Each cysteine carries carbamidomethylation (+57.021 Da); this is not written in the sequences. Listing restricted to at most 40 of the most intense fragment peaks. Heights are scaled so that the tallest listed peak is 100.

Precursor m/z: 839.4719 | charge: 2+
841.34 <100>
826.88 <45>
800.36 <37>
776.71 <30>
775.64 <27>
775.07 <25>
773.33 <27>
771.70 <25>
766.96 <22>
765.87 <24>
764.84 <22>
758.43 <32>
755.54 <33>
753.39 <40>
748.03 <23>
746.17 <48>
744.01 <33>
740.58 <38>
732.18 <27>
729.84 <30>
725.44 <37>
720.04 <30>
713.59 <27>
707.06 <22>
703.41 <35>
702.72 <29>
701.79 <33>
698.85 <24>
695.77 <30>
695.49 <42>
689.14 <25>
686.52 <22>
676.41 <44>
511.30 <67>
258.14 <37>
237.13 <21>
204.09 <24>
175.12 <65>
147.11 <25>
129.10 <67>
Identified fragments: 147.11 y1 +K, 511.30 y4 +HVQ, 129.10 y1-H2O, 258.14 y2-NH3
First choice: KLQNQANASIVHVQK
Probability correct: 60%
Observed mass: 1676.929 Da

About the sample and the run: The sample analysed here came from Schistosoma mansoni. Recorded for this sample: material: male posterior third (back end); time: adult, 45 days after mouse infection; sex: male. Proteolysis: trypsin.